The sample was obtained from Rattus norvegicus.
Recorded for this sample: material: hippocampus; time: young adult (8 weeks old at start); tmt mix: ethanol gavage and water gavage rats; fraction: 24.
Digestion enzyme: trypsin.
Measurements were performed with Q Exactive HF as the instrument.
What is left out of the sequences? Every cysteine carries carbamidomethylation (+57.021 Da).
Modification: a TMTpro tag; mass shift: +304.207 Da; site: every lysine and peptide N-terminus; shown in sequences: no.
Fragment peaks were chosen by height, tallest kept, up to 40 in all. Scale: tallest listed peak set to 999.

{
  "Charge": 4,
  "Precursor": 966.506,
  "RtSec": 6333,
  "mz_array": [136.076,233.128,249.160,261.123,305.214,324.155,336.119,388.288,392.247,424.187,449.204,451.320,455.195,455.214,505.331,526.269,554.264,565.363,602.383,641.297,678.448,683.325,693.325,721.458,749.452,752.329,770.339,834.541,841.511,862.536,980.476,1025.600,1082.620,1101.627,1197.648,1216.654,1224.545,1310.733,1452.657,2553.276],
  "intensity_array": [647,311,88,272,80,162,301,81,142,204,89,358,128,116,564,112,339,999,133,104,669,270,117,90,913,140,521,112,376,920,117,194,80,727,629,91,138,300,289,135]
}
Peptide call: SLPFIYGDIPPEMVSEPLEDLDPYYINK
Posterior probability: 99%
Theoretical neutral mass: 3861.9924 Da
Matched intensity: 88%
Bond coverage: 15 of 27
Order taken from the database: P10-L21, P23-Y24
Peak labels: 136.076 immonium Y, 233.128 PY-28 internal, 261.123 PY internal, 305.214 tag ion, 324.155 PPE internal, 336.119 YGD internal, 392.247 b1, 424.187 PYY internal, 449.204 IYGD internal, 451.320 y1, 455.195 PPEM internal, 455.214 PLED internal, 505.331 b2, 554.264 YYIN internal, 565.363 y2, 602.383 b3, 641.297 PPEMVS internal, 678.448 y3, 683.325 PLEDLD internal, 693.325 PFIYGD internal, 721.458 a4, 749.452 b4, 834.541 a5, 841.511 y4, 862.536 b5, 1025.600 b6, 1082.620 b7, 1101.627 y6, 1197.648 b8, 1216.654 y7, 1310.733 b9, 2553.276 y19